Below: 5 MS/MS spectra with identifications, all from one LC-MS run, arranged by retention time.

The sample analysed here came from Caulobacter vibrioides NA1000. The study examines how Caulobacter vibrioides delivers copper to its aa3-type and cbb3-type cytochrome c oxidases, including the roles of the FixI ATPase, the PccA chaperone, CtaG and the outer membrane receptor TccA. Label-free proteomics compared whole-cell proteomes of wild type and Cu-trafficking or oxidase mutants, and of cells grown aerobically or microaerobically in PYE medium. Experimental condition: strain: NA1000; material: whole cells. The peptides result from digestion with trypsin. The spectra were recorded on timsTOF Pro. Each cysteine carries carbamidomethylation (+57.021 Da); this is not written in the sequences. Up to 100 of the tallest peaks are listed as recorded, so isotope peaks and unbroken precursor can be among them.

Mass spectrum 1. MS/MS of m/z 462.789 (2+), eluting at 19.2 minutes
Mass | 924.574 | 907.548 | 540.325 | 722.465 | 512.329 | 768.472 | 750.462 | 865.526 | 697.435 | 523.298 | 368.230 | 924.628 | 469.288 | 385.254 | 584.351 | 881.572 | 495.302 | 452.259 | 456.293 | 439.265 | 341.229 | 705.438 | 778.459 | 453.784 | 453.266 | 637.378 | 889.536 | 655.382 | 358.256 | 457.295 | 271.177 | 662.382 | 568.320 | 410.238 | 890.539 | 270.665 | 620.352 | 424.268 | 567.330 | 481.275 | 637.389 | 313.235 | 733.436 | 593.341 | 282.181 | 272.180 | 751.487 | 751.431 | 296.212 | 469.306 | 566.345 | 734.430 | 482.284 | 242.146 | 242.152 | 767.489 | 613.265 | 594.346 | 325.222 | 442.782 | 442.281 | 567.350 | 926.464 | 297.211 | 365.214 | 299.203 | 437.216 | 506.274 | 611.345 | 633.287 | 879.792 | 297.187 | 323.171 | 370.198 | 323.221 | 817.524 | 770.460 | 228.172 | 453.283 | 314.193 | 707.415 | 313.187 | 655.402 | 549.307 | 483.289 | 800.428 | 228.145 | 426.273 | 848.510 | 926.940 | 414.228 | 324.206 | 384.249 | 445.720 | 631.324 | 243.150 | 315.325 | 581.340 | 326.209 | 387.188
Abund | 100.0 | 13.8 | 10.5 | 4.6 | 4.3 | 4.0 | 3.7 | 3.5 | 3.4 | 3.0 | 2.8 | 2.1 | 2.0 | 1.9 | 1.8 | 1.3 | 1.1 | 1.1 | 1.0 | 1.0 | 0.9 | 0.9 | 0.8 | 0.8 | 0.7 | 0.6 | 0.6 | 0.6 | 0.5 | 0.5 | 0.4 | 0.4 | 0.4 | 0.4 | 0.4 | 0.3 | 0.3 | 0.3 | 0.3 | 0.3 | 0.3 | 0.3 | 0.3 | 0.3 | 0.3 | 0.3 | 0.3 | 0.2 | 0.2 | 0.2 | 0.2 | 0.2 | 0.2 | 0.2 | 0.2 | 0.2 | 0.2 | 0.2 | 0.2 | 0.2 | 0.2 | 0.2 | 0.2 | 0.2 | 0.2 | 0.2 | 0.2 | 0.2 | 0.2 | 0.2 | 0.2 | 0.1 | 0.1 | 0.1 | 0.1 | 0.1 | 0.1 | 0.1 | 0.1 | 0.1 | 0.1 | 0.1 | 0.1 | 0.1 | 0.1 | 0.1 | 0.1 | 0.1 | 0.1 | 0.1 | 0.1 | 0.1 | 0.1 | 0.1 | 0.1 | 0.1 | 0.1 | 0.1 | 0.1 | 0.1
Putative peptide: RALQAPIR (prob. 99%)
Share of listed intensity explained: 81%
Protein match: Chaperonin GroEL (groEL, B8H163)
Protein's organism: Caulobacter vibrioides
Order taken from the database: none
What each peak is: 924.57 parent; 540.33 b5; 722.47 a7; 512.33 a5; 768.47 y7; 750.46 b7; 697.44 y6; 523.30 b5-NH3; 368.23 y3-NH3; 469.29 b4; 385.25 y3; 584.35 y5; 452.26 b4-NH3; 456.29 y4; 439.27 y4-NH3; 341.23 b3; 453.78 parent-H2O++; 453.27 b4-NH3 iso1; 637.38 b6; 457.30 y4 iso1; 271.18 y2-NH3; 410.24 int LQAP; 270.67 b5++; 620.35 b6-NH3; 567.33 y5-NH3; 313.24 a3; 733.44 b7-NH3; 282.18 int API; 323.22 b3-H2O; 313.19 int ALQ; 228.15 b2; 324.21 b3-NH3

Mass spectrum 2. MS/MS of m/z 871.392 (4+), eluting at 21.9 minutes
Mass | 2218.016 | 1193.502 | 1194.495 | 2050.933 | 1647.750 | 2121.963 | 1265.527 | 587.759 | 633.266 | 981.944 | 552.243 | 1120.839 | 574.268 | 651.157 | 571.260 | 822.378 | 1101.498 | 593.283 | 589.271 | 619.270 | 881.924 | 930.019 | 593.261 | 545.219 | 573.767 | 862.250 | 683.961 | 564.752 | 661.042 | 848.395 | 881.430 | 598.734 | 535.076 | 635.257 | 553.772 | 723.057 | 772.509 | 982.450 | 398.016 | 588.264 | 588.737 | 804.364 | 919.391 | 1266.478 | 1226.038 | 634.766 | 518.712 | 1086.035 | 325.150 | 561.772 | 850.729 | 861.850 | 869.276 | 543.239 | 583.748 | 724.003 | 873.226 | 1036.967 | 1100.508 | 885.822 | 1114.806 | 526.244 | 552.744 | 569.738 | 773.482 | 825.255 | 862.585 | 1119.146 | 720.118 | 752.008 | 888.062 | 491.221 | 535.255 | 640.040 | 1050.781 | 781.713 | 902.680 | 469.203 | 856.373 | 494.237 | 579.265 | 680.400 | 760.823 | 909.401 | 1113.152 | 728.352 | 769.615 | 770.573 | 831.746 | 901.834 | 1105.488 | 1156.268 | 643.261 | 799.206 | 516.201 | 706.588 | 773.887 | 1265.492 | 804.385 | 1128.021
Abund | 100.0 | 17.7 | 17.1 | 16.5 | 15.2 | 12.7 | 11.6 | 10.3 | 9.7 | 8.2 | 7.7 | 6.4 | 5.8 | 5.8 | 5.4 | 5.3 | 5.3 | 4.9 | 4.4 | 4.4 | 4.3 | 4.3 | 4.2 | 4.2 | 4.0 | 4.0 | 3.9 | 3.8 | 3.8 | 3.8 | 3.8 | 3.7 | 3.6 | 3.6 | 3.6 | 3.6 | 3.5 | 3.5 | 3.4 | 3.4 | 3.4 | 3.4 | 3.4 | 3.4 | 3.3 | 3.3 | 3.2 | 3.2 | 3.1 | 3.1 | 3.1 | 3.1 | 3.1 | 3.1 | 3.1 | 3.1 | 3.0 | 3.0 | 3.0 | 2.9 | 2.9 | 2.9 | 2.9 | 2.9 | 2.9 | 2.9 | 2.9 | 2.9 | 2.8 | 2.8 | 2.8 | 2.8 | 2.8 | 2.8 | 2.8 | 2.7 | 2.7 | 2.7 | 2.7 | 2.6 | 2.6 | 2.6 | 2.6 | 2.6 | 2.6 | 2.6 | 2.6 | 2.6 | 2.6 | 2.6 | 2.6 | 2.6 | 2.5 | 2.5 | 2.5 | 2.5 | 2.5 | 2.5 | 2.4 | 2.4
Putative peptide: ASEAPHASAPDCAPASSDIPQQDGGSTNGHGHDLK (prob. 90%)
Share of listed intensity explained: 35%
Protein match: Probable potassium transport system protein Kup (kup, B8GXM1)
Protein's organism: Caulobacter vibrioides
Order taken from the database: A1-H6, A7-A9, P10-A13, P14-S16, S17-D18, P20-G24, G25-K35
What each peak is: 2218.02 y22; 1647.75 y16; 1265.53 b13; 633.27 b13++; 981.94 y19++; 822.38 b9; 593.26 b6; 982.45 y19++ iso1; 588.74 b12-H2O++; 804.36 b9-H2O; 561.77 y11++; 861.85 b18++; 1100.51 y22-H2O++; 469.20 int PQQD; 760.82 b16++; 909.40 b19-H2O++; 1105.49 y11-NH3

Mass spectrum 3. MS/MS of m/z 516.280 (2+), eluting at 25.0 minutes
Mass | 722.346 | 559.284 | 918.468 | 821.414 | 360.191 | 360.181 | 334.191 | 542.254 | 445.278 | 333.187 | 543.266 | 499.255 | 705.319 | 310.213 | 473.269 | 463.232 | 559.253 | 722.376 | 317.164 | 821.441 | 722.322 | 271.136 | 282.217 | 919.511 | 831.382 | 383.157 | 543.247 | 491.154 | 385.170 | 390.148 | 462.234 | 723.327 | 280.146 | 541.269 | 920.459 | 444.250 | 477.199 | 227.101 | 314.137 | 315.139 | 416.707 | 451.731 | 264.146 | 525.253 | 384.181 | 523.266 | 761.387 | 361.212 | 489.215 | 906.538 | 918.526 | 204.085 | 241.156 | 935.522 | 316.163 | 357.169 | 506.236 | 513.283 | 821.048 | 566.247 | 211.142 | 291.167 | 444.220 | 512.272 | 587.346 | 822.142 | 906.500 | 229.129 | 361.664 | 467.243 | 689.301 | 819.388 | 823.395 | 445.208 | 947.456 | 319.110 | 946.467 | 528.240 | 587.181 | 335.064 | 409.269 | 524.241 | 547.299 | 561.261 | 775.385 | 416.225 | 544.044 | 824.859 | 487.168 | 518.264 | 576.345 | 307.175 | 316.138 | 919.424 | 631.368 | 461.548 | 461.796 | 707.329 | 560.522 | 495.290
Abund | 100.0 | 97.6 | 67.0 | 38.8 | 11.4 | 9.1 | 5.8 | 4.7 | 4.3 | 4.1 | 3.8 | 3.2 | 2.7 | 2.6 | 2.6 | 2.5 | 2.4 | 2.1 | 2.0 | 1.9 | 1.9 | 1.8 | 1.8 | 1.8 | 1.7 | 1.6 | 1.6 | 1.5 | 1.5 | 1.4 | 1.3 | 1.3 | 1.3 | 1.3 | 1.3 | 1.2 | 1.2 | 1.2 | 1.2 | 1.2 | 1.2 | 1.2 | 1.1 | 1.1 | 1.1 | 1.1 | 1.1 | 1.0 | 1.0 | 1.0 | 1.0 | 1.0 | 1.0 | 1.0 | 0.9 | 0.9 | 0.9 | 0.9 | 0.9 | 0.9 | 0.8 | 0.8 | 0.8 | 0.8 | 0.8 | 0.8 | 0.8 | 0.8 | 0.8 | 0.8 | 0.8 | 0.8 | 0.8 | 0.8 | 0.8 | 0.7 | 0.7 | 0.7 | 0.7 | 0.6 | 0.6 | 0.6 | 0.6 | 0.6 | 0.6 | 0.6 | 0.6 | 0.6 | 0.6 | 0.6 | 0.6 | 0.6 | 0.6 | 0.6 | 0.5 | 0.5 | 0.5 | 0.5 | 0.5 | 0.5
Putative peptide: IPVYPESAR (prob. 99%)
Share of listed intensity explained: 77%
Protein match: TonB-dependent receptor (CCNA_00214, A0A0H3C421)
Protein's organism: Caulobacter vibrioides
Order taken from the database: S7-R9
What each peak is: 722.35 y6; 559.28 y5; 918.47 y8; 821.41 y7; 360.19 int PVY; 542.25 y5-NH3; 333.19 y3; 705.32 y6-NH3; 310.21 b3; 282.22 a3; 385.17 int PESA; 462.23 y4; 280.15 y5++; 541.27 y5-H2O; 477.20 int YPES; 227.10 int PE; 314.14 int PES; 316.16 y3-NH3; 211.14 b2; 444.22 y4-H2O; 229.13 y2-NH3; 445.21 y4-NH3

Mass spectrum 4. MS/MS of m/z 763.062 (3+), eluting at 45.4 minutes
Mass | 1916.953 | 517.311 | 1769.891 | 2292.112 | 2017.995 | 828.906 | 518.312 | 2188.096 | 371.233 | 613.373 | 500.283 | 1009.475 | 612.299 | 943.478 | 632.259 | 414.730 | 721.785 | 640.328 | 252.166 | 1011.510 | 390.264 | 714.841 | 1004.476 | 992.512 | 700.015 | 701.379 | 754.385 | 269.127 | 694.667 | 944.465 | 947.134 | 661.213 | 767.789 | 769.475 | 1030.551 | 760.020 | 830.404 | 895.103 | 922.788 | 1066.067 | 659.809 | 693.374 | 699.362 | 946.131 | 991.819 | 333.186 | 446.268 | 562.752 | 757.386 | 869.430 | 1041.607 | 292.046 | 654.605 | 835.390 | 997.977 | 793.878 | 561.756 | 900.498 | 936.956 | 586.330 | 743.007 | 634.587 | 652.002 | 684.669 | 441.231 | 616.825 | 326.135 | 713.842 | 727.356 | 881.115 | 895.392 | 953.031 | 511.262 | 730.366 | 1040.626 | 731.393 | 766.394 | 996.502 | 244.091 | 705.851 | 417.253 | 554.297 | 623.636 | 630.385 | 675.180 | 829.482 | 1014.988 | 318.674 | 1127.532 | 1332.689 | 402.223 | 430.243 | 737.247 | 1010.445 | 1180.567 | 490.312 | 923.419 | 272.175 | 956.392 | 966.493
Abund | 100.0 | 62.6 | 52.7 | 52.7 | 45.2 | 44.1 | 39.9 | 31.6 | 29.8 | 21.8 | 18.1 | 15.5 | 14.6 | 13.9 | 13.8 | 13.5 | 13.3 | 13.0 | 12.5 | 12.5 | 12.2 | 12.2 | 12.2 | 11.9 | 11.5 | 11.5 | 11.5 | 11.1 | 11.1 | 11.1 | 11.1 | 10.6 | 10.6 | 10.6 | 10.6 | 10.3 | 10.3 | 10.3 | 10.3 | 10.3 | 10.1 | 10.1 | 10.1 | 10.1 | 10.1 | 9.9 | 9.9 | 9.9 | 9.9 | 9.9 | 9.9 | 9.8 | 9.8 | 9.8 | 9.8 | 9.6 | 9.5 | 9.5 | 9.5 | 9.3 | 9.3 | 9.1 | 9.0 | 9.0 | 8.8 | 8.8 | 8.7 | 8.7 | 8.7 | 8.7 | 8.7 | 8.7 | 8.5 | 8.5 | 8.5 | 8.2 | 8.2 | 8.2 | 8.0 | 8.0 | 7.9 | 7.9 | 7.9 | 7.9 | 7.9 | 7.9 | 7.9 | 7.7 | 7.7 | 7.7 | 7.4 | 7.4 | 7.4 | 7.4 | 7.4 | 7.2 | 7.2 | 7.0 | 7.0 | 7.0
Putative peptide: VGITFIMVTHDQDEALALASR (prob. 99%)
Share of listed intensity explained: 39%
Protein match: Spermidine/putrescine import ATP-binding protein PotA (potA, A0A0H3CCT0)
Protein's organism: Caulobacter vibrioides
Order taken from the database: M7-V8, T9-E14, A19-R21
What each peak is: 1916.95 y17; 517.31 y5; 1769.89 y16; 2018.00 y18; 828.91 y15++; 518.31 y5 iso1; 2188.10 y20; 371.23 b4; 613.37 b6-H2O; 500.28 b5-H2O; 252.17 b3-H2O; 754.39 y14-H2O++; 1066.07 y19++; 333.19 y3; 446.27 y4; 757.39 parent-NH3+++; 793.88 b14++; 713.84 y13++; 630.39 y6

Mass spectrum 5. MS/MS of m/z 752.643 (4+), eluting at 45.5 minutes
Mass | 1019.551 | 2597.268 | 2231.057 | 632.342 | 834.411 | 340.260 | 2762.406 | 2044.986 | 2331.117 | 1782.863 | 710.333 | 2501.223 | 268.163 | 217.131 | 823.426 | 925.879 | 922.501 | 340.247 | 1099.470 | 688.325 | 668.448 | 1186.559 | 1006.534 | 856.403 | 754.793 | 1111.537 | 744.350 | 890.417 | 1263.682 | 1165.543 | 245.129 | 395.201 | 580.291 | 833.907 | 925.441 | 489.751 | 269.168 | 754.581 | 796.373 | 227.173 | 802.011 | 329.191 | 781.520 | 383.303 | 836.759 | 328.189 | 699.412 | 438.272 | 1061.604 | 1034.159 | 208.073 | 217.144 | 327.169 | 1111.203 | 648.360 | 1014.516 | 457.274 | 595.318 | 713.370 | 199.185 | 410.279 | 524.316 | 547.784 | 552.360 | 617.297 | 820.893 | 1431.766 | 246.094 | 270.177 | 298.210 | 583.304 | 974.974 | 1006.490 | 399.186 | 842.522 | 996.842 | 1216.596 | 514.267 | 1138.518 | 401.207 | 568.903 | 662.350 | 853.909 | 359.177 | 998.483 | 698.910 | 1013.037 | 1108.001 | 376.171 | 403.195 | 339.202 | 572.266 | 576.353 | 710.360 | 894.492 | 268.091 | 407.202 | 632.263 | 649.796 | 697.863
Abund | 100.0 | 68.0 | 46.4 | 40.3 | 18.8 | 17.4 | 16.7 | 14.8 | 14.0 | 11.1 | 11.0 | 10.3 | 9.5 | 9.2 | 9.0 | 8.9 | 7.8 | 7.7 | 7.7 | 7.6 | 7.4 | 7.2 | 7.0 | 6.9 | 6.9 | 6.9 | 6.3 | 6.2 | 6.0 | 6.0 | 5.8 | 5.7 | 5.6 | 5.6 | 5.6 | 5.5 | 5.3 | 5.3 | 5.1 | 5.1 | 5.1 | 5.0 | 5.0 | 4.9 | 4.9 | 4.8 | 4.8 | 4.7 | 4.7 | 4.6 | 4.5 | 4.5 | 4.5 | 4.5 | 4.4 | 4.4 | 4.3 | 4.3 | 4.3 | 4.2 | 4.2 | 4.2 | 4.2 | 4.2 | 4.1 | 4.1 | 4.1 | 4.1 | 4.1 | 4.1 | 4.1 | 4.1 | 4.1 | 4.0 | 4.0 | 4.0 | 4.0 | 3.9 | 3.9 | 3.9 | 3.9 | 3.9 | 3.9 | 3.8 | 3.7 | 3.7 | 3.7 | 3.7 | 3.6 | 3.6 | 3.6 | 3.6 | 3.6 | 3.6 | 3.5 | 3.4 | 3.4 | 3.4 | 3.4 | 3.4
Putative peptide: LILAPAVVADYVAAHECAHLIEANHGPR (prob. 90%)
Share of listed intensity explained: 28%
Protein match: Zinc metalloprotease (CCNA_00251, A0A0H3C5H5)
Protein's organism: Caulobacter vibrioides
Order taken from the database: P5-V7, A9-D10, Y11-V12, H15-H19, L20-A23, N24-H25, G26-R28
What each peak is: 2597.27 y24; 2231.06 y20; 340.26 b3; 2044.99 y18; 1782.86 y16; 268.16 int PAV; 1006.53 y9; 856.40 y15++; 744.35 y20+++; 1165.54 y21++; 580.29 y5; 227.17 b2; 329.19 y3; 438.27 int PAVVA; 820.89 y14++; 298.21 int ILA; 339.20 int APAV